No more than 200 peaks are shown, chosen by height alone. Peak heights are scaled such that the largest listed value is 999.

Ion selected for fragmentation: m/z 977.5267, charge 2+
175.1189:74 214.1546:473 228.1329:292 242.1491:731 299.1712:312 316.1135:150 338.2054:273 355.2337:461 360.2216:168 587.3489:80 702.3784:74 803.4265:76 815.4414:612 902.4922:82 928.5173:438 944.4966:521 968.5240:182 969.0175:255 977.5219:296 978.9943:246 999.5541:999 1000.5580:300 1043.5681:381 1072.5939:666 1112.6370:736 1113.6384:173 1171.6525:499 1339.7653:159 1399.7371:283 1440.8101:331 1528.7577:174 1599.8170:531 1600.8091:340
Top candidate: QLIAEDLQVELDQVNVK [almost certain]
Calculated monoisotopic mass: 1953.0419 Da; Precursor mass error: -1.5 ppm; Explained intensity: 47%; Bonds covered: 9 of 16; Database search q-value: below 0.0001; Organism: Pseudomonas putida; Observed mass: 1953.039 Da; Order not shown by the fragments: Q1-L2, D6-Q8, E10-L11, Q13-V14, N15-K17
Annotated peaks:
  214.1546 a2
  228.1329 internal QV
  242.1491 b2
  316.1135 internal AED
  338.2054 b3-NH3
  355.2337 b3
  360.2216 y3
  587.3489 y5
  702.3784 y6
  944.4966 y8
  968.5240 prec-H2O^2
  969.0175 prec-NH3^2
  977.5219 prec^2
  1043.5681 y9
  1399.7371 y12
  1528.7577 y13
  1599.8170 y14
Likely also present: LIGADGEQVGIVSIDEALR/2 at m/z 978.02, with y1 175.1189, y7 803.4265, y8 902.4922, y10 1072.5939, y15 1600.8091

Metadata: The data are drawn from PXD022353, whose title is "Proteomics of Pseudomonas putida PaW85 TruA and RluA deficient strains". Species: Pseudomonas putida KT2440. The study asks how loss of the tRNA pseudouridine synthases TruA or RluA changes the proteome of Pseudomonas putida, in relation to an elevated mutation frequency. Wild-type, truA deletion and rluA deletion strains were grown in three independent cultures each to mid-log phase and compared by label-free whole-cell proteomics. Experimental condition: strain: PaW85 (KT2440 isogenic); material: whole cells; genotype: truA deletion; medium: M9 glucose + casamino acids; time: mid-log phase. For digestion, trypsin was used. MS instrument: LTQ Orbitrap XL.